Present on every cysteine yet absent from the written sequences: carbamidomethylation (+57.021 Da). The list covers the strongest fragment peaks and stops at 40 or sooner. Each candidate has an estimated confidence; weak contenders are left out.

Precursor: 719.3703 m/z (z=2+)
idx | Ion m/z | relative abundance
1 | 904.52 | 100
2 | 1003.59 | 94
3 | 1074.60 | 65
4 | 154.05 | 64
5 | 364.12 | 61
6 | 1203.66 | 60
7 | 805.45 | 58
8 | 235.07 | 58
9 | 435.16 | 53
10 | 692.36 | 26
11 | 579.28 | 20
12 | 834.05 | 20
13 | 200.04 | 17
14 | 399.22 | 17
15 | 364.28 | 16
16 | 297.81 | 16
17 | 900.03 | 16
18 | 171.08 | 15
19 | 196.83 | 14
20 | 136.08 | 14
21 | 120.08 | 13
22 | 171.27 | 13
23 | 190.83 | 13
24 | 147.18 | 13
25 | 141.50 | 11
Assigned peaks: y5+ = 579.28 | y6+ = 692.36 | y7+ = 805.45 | y8+ = 904.52 | y9+ = 1003.59 | y11+ = 1203.66 | b2+ = 235.07 | b3+ = 364.12 | b4+ = 435.16 | b2-CH4SO+ = 171.08
Peptide: SM[+15.9949]EAVVLLTEAMK, secure, 99%
Modifications: oxidation on M2; Elemental formula: C61H108N14O21S2; Calculated mass: 1436.7255 Da; Precursor mass error: +0.4 ppm; Matched intensity: 63%; Bonds covered: 7 of 12; From protein: von Willebrand factor A domain-containing protein 8 (LOC113501696, A0A7E5WDE9); Residues: 1226-1238; Protein's organism: Trichoplusia ni; Order taken from the database: S1-M2, T9-K13

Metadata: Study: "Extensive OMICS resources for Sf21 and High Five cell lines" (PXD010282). The study covers Spodoptera frugiperda and Trichoplusia ni. Experimental condition: strain: High Five; material: cells; extract: tryptic peptides, high pH reversed-phase prefractionated; method: MaxQuant Andromeda peak list, HCD FTMS. Enzyme: trypsin. These are deconvoluted peaks, so an ion of higher charge, the precursor included, can appear at its 1+ m/z.